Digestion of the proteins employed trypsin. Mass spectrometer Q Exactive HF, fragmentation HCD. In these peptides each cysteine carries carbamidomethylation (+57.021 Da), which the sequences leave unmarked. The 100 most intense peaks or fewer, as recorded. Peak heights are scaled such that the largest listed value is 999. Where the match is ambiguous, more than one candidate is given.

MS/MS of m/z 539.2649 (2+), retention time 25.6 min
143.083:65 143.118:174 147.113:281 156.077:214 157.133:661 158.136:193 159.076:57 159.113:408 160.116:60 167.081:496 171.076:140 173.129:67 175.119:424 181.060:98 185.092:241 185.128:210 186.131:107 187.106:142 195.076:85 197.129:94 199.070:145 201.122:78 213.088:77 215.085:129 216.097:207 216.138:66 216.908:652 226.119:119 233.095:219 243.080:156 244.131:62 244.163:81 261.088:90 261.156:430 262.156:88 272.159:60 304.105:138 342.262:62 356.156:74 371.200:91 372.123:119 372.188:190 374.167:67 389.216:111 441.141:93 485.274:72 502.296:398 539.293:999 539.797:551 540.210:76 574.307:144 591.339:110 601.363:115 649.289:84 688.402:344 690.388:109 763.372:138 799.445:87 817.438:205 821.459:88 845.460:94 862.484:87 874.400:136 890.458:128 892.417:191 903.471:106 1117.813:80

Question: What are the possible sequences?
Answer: EMESVLQNK
How sure: 99%
Not ruled out: n/a

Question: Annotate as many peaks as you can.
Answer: y1 +K (147.11) | y2 +N (261.16) | y3 +Q (389.22) | y4 +L (502.30) | y5 +V (601.36) | y6 +S (688.40) | y7 +E (817.44) | b2 +EM (261.09) | y2-NH3 (244.13) | y3-H2O (371.20) | y3-NH3 (372.19) | y4-NH3 (485.27) | y7-H2O (799.45) | b2-H2O (243.08) | b3-H2O (372.12) | a2 (233.10)

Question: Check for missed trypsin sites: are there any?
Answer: Missed sites: 0.

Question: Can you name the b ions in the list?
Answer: b2.

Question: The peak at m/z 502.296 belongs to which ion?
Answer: m/z 502.296: y4, the last 4 residues (LQNK), charge 1+.